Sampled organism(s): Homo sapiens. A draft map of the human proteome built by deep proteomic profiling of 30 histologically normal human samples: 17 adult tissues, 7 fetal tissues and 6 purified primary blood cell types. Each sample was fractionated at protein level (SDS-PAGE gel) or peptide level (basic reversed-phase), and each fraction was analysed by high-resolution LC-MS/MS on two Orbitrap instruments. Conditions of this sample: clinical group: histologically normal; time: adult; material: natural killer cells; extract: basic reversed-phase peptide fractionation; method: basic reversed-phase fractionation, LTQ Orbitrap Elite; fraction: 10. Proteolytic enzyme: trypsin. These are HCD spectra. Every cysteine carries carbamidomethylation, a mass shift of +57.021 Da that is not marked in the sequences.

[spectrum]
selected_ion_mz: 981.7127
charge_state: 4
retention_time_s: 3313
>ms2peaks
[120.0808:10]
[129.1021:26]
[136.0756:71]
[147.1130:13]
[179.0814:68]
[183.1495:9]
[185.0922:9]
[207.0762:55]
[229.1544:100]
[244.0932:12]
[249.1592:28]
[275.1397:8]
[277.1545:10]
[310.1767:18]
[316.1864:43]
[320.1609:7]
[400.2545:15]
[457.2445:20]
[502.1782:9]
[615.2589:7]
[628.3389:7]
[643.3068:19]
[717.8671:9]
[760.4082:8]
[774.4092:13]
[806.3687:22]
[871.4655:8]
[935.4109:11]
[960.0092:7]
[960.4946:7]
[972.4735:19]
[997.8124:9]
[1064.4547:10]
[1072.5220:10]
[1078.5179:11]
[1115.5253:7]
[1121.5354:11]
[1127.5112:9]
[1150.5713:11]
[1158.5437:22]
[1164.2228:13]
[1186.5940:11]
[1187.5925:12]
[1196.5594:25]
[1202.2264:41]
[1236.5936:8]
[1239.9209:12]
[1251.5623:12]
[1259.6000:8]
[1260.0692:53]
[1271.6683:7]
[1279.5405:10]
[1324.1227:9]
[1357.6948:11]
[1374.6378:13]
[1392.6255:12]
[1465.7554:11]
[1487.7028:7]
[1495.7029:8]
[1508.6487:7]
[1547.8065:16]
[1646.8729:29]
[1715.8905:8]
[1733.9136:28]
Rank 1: [Carbamyl]-YIDQEELNKTKPIWTRNTEDITQEEYGEFYK
Match probability: 90%
Modifications: carbamylation on the N-terminus
Chemical formula: C175H259N43O60
Theoretical neutral mass: 3922.8537 Da
Precursor error: -8.2 ppm
Explained intensity: 49%
Backbone bonds with an ion: 14 of 30
Protein: Putative heat shock protein HSP 90-beta 2 (HSP90AB2P, Q58FF8)
Location: 198-228
Protein's organism: Homo sapiens
Neutral mass: 3922.822 Da
Residues whose order the peaks leave open: D3-L7, N8-K9, P12-D20, I21-Q23, G27-E28
Fragment matches:
Imm-F 120.0808
y1-18 129.1021
Imm-Y 136.0756
y1 147.1130
a1 179.0814
b1 207.0762
int DQ 244.0932
y2 310.1767
b2 320.1609
y3 457.2445
int DQEE 502.1782
y5 643.3068
y6 806.3687
y7 935.4109
y8 1064.4547
b9-18 1158.5437
y29(3+) 1202.2264
y30(3+) 1239.9209
y20-17(2+) 1251.5623
b20(2+) 1259.6000
y20(2+) 1260.0692
y21(2+) 1324.1227
b22-18(2+) 1357.6948
y22(2+) 1374.6378
y24(2+) 1495.7029